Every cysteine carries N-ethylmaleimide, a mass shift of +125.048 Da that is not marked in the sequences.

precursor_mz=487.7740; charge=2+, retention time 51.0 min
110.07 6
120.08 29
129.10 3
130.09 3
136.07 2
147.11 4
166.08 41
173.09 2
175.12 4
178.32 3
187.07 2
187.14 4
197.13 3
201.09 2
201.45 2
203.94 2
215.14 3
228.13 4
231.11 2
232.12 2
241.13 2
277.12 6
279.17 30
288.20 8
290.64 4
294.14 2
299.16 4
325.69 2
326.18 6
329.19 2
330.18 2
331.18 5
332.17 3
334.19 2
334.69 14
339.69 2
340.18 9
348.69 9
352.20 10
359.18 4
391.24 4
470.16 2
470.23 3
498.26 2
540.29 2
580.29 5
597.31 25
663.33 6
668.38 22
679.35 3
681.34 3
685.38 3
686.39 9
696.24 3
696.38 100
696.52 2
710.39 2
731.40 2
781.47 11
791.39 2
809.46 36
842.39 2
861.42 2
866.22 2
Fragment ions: 166.08 = y1 +F, 279.17 = y2 +L, 329.19 = b3 +TRA, 540.29 = b5 +PN, 597.31 = b6 +G, 299.16 = b6²⁺, 696.38 = b7 +V, 348.69 = b7²⁺, 809.46 = b8 +L, 241.13 = b2-NH3, 580.29 = b6-NH3, 290.64 = b6-NH3²⁺, 679.35 = b7-NH3, 339.69 = b7-H2O²⁺, 340.18 = b7-NH3²⁺, 668.38 = a7, 781.47 = a8, 120.08 = imm(F)
Best hit: TRAPNGVLF
Conf.: high
Calculated mass: 973.5345 Da
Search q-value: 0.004
Precursor neutral mass: 973.533 Da
Peptide ends: one end was not made by the enzyme
Order not shown by the fragments: T1-A3, P4-N5

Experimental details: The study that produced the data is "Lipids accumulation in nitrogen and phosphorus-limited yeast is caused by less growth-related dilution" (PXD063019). Species in the dataset: Yarrowia lipolytica and Rhodotorula toruloides. The protease used was trypsin. Fragmentation was done with HCD.